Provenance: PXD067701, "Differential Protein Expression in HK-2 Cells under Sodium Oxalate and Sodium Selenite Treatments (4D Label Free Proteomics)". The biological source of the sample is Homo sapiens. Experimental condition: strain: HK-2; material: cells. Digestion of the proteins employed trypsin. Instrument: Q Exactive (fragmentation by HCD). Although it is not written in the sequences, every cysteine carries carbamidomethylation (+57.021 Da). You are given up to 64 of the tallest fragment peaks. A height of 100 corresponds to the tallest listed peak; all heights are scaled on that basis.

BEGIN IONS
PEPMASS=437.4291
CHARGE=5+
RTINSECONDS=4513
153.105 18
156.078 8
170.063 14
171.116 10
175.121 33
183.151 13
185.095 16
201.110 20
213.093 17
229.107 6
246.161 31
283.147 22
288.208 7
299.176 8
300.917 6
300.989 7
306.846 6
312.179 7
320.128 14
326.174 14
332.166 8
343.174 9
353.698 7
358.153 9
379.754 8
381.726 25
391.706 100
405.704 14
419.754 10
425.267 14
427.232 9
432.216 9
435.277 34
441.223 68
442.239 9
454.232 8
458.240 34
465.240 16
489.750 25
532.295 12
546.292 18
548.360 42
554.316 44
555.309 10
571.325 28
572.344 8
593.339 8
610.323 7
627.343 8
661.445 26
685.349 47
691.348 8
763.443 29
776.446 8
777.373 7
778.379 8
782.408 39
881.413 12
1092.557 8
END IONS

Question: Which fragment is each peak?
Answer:
175.121,y1
312.179,y2
425.267,y3
554.316,y4
685.349,y5
343.174,y5(2+)
782.408,y6
391.706,y6(2+)
465.240,y7(2+)
1092.557,y8
332.166,b6(2+)
405.704,b7(2+)
441.223,b8(2+)
489.750,b9(2+)
546.292,b10(2+)
432.216,b8-H2O(2+)

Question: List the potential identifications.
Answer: NKDHPAFAPLYFPMELHR, 0.99